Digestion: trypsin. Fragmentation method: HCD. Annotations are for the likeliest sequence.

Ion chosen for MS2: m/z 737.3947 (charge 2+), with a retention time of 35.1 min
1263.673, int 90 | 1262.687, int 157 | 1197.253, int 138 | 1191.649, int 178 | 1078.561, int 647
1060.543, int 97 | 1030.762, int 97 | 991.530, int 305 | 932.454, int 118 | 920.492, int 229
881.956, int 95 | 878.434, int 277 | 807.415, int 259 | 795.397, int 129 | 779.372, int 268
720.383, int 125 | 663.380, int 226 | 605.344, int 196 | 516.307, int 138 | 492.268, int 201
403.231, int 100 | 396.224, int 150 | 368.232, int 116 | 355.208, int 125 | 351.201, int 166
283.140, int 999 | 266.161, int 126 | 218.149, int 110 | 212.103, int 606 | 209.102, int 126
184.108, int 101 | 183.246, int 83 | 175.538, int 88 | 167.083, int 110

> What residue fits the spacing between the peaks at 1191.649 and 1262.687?
Delta = 71.038; match: alanine (A) (residue mass 71.037).

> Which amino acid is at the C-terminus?
Lysine [K].

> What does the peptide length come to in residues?
Number of residues: 14.

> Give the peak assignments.
a2	184.108
int(HA)	209.102
b2	212.103
y2-H2O	266.161
b3	283.140
y3	355.208
b4	396.224
y4	492.268
y5	605.344
y6	720.383
y7	807.415
y8	920.492
y9	991.530
y10-H2O	1060.543
y10	1078.561
y11	1191.649
y12	1262.687

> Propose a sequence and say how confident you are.
PNALSALSDLHAHK
How sure: 0.99